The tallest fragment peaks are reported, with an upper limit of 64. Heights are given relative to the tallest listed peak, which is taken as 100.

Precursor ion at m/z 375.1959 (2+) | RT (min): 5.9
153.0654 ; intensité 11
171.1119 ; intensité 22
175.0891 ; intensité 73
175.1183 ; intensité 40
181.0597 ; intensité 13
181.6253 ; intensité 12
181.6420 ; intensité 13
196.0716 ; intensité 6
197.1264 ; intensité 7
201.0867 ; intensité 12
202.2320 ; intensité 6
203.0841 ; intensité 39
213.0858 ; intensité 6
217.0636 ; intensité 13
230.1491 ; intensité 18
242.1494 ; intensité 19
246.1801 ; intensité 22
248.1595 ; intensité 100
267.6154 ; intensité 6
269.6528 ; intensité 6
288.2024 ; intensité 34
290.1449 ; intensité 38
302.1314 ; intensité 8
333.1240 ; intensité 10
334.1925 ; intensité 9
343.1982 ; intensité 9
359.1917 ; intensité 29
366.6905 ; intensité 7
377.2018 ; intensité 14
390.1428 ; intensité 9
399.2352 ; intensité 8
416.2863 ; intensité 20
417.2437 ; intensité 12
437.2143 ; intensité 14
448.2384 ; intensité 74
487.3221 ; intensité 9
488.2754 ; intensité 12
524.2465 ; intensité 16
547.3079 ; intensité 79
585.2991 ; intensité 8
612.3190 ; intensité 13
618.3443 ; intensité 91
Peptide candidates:
1. MAVAETK [high, 99%]
PTMs: none
Elemental formula: C31H56N8O11S
Theoretical neutral mass: 748.3789 Da
Error: -2.2 ppm
Matched intensity: 60%
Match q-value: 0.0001
From protein: Calcium permeable stress-gated cation channel 1 (CSC1, Q06538)
Position in protein: 199-205
Species: Saccharomyces cerevisiae
Fragment ions: 171.11 is int AV, 175.09 is a2+, 201.09 is int AE, 203.08 is b2+, 230.15 is y2-H2O+, 242.15 is int AVA, 248.16 is y2+, 302.13 is int AET, 359.19 is y3-H2O+, 377.20 is y3+, 448.24 is y4+, 547.31 is y5+, 618.34 is y6+

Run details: Organism: Saccharomyces cerevisiae. Sample details: strain: BY4741; material: isolated vacuoles; genotype: vps35 deletion; time: stationary phase. The peptides come from proteins digested with trypsin. Instrument: Orbitrap Eclipse, HCD.